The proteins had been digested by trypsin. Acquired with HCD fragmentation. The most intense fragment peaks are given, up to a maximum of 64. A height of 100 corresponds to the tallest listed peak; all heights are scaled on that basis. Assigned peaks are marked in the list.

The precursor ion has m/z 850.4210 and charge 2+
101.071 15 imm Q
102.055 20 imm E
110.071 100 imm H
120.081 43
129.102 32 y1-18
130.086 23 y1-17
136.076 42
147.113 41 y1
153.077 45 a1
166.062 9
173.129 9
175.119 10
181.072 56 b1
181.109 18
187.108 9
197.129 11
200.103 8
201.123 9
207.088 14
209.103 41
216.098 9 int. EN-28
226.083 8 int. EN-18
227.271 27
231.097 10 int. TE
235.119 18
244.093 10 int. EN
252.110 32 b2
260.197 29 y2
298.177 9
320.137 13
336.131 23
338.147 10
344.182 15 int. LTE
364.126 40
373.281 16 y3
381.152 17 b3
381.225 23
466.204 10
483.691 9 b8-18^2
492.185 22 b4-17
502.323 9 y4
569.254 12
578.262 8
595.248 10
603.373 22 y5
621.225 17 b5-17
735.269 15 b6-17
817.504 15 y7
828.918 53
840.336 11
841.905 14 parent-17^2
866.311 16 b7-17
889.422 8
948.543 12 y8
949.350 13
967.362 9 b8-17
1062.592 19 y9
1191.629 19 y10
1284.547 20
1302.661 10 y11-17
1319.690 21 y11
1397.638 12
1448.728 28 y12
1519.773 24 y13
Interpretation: [Carbamyl]-HAEQENMTLTELIK, probability 90%
Mods: carbamylation on the N-terminus | Chemical formula: C71H118N20O26S | Precursor mass error: +1.6 ppm | Cleavages seen: 12 of 13 | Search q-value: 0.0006